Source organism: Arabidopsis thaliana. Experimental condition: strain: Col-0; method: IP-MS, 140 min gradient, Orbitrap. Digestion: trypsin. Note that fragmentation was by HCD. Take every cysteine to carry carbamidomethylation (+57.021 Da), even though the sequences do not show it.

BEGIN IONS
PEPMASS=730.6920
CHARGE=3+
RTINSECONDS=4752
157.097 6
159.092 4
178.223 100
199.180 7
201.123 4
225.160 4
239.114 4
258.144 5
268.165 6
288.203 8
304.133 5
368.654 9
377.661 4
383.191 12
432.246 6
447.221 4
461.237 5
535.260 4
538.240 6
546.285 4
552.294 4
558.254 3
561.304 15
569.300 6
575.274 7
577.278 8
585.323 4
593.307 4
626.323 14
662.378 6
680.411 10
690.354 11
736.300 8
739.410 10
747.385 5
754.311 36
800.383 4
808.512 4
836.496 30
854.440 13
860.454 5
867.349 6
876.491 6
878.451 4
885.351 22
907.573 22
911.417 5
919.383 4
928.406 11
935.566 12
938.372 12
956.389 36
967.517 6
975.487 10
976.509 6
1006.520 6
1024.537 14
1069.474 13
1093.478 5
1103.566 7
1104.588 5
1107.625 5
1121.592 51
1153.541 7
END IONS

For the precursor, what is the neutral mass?
2189.054 Da, i.e. (m/z − 1.00728) × 3.

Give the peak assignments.
  432.246 y4
  569.300 y5 +H
  626.323 y6 +G
  739.410 y7 +L
  854.440 y8 +D
  967.517 y9 +I
  1024.537 y10 +G
  1121.592 y11 +P
  561.304 y11(2+)
  239.114 b2 +HT
  538.240 b5 +GNQ
  754.311 b7 +SE
  377.661 b7(2+)
  885.351 b8 +M
  956.389 b9 +A
  1069.474 b10 +L
  1006.520 y10-H2O
  1103.566 y11-H2O
  1104.588 y11-NH3
  552.294 y11-H2O(2+)
  304.133 b6-H2O(2+)
  736.300 b7-H2O
  368.654 b7-H2O(2+)
  867.349 b8-H2O
  938.372 b9-H2O
  268.165 internal-LPG
  383.191 internal-PGID

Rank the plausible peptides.
HTGNQSEMALPGIDLGHGLDK (99%)

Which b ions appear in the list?
b2, b5, b7, b8, b9 and b10.